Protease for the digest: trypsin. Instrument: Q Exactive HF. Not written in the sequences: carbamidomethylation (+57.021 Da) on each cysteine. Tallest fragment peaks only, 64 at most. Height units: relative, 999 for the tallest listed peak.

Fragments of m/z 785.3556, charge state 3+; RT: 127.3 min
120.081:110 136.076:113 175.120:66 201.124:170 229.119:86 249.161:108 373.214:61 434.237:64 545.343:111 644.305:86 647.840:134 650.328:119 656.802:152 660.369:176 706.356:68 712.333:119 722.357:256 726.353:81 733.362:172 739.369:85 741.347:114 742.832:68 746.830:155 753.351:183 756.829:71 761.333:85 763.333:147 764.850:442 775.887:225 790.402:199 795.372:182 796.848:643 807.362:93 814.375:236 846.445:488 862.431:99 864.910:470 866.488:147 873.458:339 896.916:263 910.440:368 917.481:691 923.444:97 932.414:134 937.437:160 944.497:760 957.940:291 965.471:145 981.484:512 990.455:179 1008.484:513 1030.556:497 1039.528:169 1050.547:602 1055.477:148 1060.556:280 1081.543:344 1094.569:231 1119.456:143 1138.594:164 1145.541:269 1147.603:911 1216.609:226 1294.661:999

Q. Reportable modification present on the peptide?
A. Yes. Modification list: oxidation on M14.

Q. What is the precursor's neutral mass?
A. The calculation (m/z − 1.00728) × 3 returns 2353.045 Da.

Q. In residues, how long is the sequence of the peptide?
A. It contains 21 residues.

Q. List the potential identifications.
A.
* DLFDATVSECAHAM[Oxidation]EQVASTR (secure, 99%)

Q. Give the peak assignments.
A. {"imm. F": 120.08, "y1+": 175.12, "a2+": 201.12, "b2+": 229.12, "y4+": 434.24, "y14-CH4SO++": 764.85, "y7+": 790.40, "y14++": 796.85, "y16-CH4SO++": 864.91, "y16++": 896.92, "y17++": 932.41, "y8+": 937.44, "y9-H2O+": 990.46, "y9+": 1008.48, "y10-CH4SO+": 1081.54, "y10+": 1145.54}

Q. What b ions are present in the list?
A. b2.

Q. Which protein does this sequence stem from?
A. Anonymous antigen-1 (TGVEG_312630, A0A125YHE8, Toxoplasma gondii), residues 911 to 931 (not unique: other genes encoding it, 1).